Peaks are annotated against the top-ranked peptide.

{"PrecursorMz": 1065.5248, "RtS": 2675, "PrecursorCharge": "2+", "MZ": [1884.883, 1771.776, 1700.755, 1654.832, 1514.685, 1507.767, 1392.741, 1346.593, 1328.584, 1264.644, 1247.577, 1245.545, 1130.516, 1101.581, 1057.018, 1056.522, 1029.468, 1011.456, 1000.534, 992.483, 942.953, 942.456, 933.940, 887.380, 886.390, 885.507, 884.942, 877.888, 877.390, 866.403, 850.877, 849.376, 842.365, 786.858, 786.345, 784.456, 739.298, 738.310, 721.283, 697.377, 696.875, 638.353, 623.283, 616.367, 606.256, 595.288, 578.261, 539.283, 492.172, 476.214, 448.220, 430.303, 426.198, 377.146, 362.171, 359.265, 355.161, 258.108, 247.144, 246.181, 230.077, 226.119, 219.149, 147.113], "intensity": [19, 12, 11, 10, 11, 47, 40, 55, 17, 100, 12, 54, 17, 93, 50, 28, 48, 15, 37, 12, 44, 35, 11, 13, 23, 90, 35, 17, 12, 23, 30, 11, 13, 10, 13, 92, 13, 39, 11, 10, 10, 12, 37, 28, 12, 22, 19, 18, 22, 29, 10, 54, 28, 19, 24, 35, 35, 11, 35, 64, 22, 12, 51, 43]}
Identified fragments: 1264.64 y12 | 1101.58 y11 | 784.46 y8 | 885.51 y9 | 246.18 y2 | 1346.59 b11 | 1245.55 b10 | 430.30 y4 | 219.15 a2 | 1057.02 precursor-17^2 | 1029.47 b8 | 1507.77 y14 | 942.95 y17^2 isotope | 147.11 y1 | 1392.74 y13 | 738.31 b6 | 623.28 b5 | 1000.53 y10 | 942.46 y17^2 | 355.16 int(PAGE) | 359.27 y3 | 247.14 b2 | 884.94 y16^2 | 850.88 b15^2 | 476.21 b4 | 616.37 y6 | 426.20 int(PAGEA) | 1056.52 precursor-18^2 | 362.17 b3 | 886.39 b16^2 | 866.40 b7 | 492.17 int(DNFD) | 595.29 a5 | 230.08 int(DN) | 377.15 int(DNF) | 539.28 int(PAGEAL) | 1130.52 b9 | 1328.58 b11-18 | 877.89 b16-17^2 | 1011.46 b8-18 | 842.37 b15-17^2 | 1771.78 b16 | 226.12 int(PAG) | 877.39 b16-18^2 | 606.26 b5-17 | 849.38 b7-17 | 721.28 b6-17 | 933.94 b17-18^2 | 258.11 int(AGE) | 1514.69 b13 | 1700.76 b15 | 1654.83 y15 | 697.38 y13^2 isotope | 696.88 y13^2 | 448.22 a4
Potential peptides:
1. FVDNFDKYTDTPAGEALVK	99%
Mods: none
Bond coverage: 15 of 18
Source protein: Phosphoenolpyruvate carboxykinase (ATP) (pckA, Q7NA45)
Taxon: Photorhabdus laumondii
Observed mass: 2129.035 Da

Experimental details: The sample analysed here came from Photorhabdus laumondii. Proteins were proteolysed with trypsin. Instrument of acquisition: Q Exactive.